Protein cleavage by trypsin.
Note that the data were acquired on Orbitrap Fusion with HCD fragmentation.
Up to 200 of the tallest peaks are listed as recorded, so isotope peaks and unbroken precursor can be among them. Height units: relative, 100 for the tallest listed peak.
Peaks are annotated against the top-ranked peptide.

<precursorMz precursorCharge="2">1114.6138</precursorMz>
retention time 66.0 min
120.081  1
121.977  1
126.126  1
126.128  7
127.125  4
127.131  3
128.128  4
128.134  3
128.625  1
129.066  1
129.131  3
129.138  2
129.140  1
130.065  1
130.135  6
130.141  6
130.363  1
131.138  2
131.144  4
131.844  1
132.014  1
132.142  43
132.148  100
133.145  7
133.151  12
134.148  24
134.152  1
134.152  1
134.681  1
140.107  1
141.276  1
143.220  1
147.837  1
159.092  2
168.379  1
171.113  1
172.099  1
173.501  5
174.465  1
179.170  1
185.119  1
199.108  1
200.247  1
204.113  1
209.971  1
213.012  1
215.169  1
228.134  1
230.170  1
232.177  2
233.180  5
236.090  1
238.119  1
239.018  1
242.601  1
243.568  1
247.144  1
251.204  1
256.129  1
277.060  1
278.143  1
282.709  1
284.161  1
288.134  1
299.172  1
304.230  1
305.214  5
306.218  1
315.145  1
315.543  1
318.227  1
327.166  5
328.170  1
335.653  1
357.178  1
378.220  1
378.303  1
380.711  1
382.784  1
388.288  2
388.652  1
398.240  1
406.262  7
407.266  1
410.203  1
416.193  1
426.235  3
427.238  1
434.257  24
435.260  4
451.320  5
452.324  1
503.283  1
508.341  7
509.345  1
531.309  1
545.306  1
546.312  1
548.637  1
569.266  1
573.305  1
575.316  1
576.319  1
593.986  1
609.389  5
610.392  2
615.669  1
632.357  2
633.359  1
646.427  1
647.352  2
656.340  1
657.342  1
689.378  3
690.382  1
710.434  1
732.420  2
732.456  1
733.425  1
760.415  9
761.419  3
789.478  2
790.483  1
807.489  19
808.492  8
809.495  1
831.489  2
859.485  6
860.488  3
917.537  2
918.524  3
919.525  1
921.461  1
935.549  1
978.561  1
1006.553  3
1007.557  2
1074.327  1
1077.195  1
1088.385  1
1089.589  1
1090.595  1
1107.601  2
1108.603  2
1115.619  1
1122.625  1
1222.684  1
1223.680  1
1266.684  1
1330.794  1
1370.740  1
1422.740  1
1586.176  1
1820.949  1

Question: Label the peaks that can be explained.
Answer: 120.081 Imm-F, 126.126 reporter, 126.128 reporter, 127.125 reporter, 127.131 reporter, 128.128 reporter, 128.134 reporter, 129.066 internal GA, 129.131 reporter, 129.138 reporter, 129.140 reporter, 130.135 reporter, 130.141 reporter, 131.138 reporter, 131.144 reporter, 132.142 reporter, 132.148 reporter, 133.145 reporter, 133.151 reporter, 134.148 reporter, 134.152 reporter, 134.152 reporter, 159.092 Imm-W, 171.113 internal AV, 199.108 internal PT, 228.134 internal GAV, 238.119 internal PTG-18, 247.144 internal VF, 256.129 internal PTG, 288.134 internal TW, 305.214 intact tag, 306.218 intact tag 13C, 315.145 internal WQ, 327.166 internal QPT, 328.170 internal QPT 13C, 357.178 internal PTTG, 406.262 a1, 407.266 a1 13C, 416.193 internal TWQ, 426.235 internal PTGAV, 427.238 internal PTGAV 13C, 434.257 b1, 435.260 b1 13C, 451.320 y1, 452.324 y1 13C, 508.341 y2, 509.345 y2 13C, 531.309 b2, 573.305 internal PTGAVF, 609.389 y3, 610.392 y3 13C, 632.357 b3, 633.359 b3 13C, 689.378 b4, 690.382 b4 13C, 710.434 y4, 732.420 a5, 733.425 a5 13C, 760.415 b5, 761.419 b5 13C, 789.478 y5-18, 790.483 y5-18 13C, 807.489 y5, 808.492 y5 13C, 809.495 y5 13C2, 831.489 a6, 859.485 b6, 860.488 b6 13C, 917.537 y6-18, 918.524 y6-17, 919.525 y6-17 13C, 935.549 y6, 978.561 a7, 1006.553 b7, 1007.557 b7 13C, 1089.589 b8-18, 1090.595 b8-18 13C, 1107.601 b8, 1108.603 b8 13C, 1222.684 y8

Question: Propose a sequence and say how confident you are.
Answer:
  (tmtpro)-EPTGAVFTWQPTTGK(tmtpro) (confidence 0.99)